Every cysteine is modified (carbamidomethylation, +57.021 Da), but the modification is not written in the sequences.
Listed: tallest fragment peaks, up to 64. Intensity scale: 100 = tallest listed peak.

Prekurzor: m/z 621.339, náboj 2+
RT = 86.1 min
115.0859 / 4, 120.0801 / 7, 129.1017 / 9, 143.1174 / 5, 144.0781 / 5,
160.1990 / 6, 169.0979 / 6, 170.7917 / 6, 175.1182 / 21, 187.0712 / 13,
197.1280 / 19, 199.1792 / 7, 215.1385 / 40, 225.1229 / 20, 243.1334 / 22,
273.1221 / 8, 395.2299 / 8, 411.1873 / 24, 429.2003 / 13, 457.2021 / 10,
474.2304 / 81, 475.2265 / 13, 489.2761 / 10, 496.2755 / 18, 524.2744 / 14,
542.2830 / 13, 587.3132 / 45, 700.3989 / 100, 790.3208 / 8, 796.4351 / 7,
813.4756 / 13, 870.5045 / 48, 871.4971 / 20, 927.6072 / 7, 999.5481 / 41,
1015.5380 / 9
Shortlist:
* ELEGILLPSDR | firm
PTMs: none
Intensity explained: 75%
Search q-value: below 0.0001
Source protein: Protein OS-9 (OS9, Q13438)
Protein positions: 439-449
Order taken from the database: E1-L2, P8-D10
Fragment ions: y_1+ at 175.1182, internal EG at 187.0712, a_2+ at 215.1385, b_2-H2O+ at 225.1229, b_2+ at 243.1334, y_2-NH3+ at 273.1221, b_4-H2O+ at 411.1873, b_4+ at 429.2003, y_4-NH3+ at 457.2021, y_4+ at 474.2304, b_5-H2O+ at 524.2744, b_5+ at 542.2830, y_5+ at 587.3132, y_6+ at 700.3989, y_7+ at 813.4756, y_8+ at 870.5045, y_9+ at 999.5481

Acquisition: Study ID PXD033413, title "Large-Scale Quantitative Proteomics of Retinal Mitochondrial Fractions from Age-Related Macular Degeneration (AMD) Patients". Origin (species): Homo sapiens. Sample details: material: retinal pigment epithelium, organelle-enriched fraction; clinical group: early AMD (Minnesota Grading System stage 2). Proteolysis: trypsin. Acquired on Orbitrap Fusion Lumos.